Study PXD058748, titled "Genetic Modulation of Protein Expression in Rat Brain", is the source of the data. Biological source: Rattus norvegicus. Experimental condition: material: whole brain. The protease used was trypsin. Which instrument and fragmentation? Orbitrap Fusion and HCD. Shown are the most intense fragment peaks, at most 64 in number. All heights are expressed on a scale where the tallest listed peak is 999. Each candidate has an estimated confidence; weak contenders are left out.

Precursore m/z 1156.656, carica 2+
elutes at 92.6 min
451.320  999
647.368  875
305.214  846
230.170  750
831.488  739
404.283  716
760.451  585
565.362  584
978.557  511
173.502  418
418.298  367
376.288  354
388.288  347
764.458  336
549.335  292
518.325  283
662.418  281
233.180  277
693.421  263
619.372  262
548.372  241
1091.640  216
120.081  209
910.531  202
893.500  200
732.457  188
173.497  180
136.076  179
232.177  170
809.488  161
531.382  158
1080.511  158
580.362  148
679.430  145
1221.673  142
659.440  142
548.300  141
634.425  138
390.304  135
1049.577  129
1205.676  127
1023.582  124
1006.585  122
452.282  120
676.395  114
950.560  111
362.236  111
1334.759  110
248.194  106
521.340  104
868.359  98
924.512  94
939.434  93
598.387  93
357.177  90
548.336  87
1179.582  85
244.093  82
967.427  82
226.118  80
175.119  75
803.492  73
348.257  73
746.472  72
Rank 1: (+304.21)-VNEIAFINTLEAQNK(+304.21), very strong
Calculated monoisotopic mass: 2311.3033 Da
From protein: S-phase cyclin A-associated protein in the ER (Scaper, A0ABK0M1U7)
Residues: 616-630
Order not shown by the fragments: none
Annotation:
451.320  999 "y1"
647.368  875 "b3"
305.214  846 "whole tag"
230.170  750 "unassigned"
831.488  739 "b5"
404.283  716 "b1"
760.451  585 "b4"
565.362  584 "y2"
978.557  511 "b6"
173.502  418 "unassigned"
418.298  367 "unassigned"
376.288  354 "a1"
388.288  347 "unassigned"
764.458  336 "y4"
549.335  292 "unassigned"
518.325  283 "b2"
662.418  281 "unassigned"
233.180  277 "unassigned"
693.421  263 "y3"
619.372  262 "a3"
548.372  241 "unassigned"
1091.640  216 "b7"
120.081  209 "F immonium"
910.531  202 "unassigned"
893.500  200 "y5"
732.457  188 "a4"
173.497  180 "unassigned"
136.076  179 "unassigned"
232.177  170 "unassigned"
809.488  161 "unassigned"
531.382  158 "unassigned"
1080.511  158 "unassigned"
580.362  148 "unassigned"
679.430  145 "unassigned"
1221.673  142 "y8"
659.440  142 "unassigned"
548.300  141 "unassigned"
634.425  138 "unassigned"
390.304  135 "unassigned"
1049.577  129 "unassigned"
1205.676  127 "b8"
1023.582  124 "unassigned"
1006.585  122 "y6"
452.282  120 "unassigned"
676.395  114 "y3-NH3"
950.560  111 "a6"
362.236  111 "unassigned"
1334.759  110 "y9"
248.194  106 "unassigned"
521.340  104 "unassigned"
868.359  98 "unassigned"
924.512  94 "unassigned"
939.434  93 "unassigned"
598.387  93 "unassigned"
357.177  90 "NEI internal"
548.336  87 "y2-NH3"
1179.582  85 "unassigned"
244.093  82 "NE internal"
967.427  82 "unassigned"
226.118  80 "unassigned"
175.119  75 "unassigned"
803.492  73 "a5"
348.257  73 "unassigned"
746.472  72 "unassigned"